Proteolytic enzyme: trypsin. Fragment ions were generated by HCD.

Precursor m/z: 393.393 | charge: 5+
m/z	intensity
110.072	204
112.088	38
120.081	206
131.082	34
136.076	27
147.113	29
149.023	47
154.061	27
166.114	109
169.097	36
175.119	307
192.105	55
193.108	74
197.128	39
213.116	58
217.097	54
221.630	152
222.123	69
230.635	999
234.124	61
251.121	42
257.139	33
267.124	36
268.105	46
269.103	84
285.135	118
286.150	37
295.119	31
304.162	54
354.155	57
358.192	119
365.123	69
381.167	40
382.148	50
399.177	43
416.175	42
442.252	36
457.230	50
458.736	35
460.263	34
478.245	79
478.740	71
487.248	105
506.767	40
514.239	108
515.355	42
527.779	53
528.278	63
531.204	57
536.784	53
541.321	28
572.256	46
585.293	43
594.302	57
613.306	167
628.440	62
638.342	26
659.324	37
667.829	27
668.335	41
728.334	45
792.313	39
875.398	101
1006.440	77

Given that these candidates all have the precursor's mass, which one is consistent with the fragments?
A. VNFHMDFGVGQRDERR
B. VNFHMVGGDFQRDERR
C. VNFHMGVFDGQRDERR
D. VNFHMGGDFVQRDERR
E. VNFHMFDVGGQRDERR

E (VNFHMFDVGGQRDERR). Matched b and y ions per candidate: 8 for A, 5 for B, 6 for C, 5 for D and 10 for E.

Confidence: 99%
Ion assignments: Imm-H 110.072, Imm-R-NH3 112.088, Imm-F 120.081, y2 2+ 166.114, y1 175.119, y3-H2O 2+ 221.630, y3-NH3 2+ 222.123, y3 2+ 230.635, int FH-CO 257.139, int FH 285.135, int ER 286.150, y9 3+ 358.192, int NFH 399.177, int FHM 416.175, y3-H2O 442.252, y7 2+ 458.736, y3 460.263, y8-H2O 2+ 478.245, y8-NH3 2+ 478.740, y8 2+ 487.248, y9-H2O 2+ 527.779, y9-H2O 2+ isotope 528.278, int HMFD 531.204, y9 2+ 536.784, y10-H2O 2+ 585.293, y10 2+ 594.302, y11-NH3 2+ 659.324, y11 2+ 667.829, y11 2+ isotope 668.335